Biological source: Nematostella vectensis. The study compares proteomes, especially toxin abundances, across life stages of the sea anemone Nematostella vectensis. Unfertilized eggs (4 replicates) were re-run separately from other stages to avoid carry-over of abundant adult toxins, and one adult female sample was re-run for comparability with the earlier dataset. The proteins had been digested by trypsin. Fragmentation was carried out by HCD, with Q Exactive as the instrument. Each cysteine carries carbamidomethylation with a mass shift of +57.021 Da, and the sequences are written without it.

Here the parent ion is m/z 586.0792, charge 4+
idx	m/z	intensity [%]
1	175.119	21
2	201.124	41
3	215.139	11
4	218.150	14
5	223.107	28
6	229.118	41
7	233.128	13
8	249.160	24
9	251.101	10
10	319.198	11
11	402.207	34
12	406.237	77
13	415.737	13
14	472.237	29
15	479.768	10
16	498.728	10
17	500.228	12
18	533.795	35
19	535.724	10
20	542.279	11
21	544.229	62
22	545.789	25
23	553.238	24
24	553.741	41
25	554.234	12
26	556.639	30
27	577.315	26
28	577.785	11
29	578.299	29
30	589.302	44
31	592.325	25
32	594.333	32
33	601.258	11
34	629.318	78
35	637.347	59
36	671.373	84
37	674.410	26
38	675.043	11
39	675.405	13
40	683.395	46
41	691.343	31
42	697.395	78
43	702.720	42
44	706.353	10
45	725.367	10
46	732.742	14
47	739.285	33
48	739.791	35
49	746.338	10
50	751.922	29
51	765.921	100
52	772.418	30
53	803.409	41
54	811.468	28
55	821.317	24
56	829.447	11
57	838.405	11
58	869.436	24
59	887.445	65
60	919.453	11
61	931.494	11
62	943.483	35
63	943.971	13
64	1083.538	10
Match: TRLPLDRETTPIHHLEITAK
Certainty: very likely
Mods: none; Matched intensity: 29%; Bond coverage: 8 of 19; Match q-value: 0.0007; Precursor neutral mass: 2340.288 Da; Order taken from the database: T1-T10, P11-I12, A19-K20
Annotated peaks: b13++ 765.921; b12++ 697.395; y7++ 406.237; b16+++ 637.347; y2-NH3 201.124; b15+++ 594.333; b14+++ 556.639; y7 811.468; y6 674.410; b10++ 592.325; y2 218.150; b17+++ 675.043; y8-NH3 931.494; y3 319.198